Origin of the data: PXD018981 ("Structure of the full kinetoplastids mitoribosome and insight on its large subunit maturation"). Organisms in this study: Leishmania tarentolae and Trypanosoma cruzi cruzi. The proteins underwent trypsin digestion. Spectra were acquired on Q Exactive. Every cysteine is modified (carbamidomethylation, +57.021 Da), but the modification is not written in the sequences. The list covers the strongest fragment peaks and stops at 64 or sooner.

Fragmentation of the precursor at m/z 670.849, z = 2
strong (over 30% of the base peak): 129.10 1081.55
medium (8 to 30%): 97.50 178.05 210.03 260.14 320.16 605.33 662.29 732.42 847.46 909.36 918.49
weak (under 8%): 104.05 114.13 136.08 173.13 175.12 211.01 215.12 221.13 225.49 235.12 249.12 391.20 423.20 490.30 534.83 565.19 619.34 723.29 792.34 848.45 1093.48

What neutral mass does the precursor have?
From (m/z − 1.00728) × 2 we get 1339.683 Da.

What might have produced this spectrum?
MKYAN(deam)LELTTR
Posterior probability: 99%

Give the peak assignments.
175.12 [y1]; 490.30 [y4]; 619.34 [y5]; 732.42 [y6]; 847.46 [y7]; 918.49 [y8]; 1081.55 [y9]; 605.33 [y10 2+]; 260.14 [b2]; 423.20 [b3]; 104.05 [imm. M]; 136.08 [imm. Y]

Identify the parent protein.
Uncharacterized protein (LtaPh_3032700, A0A640KMK1, Leishmania tarentolae), residues 10 to 20.

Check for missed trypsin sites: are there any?
missed=1; after K2.

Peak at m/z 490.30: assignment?
Ion y4 is the peak at m/z 490.30: the last 4 residues (LTTR), charge 1+.

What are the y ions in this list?
y1, y4, y5, y6, y7, y8, y9 and y10.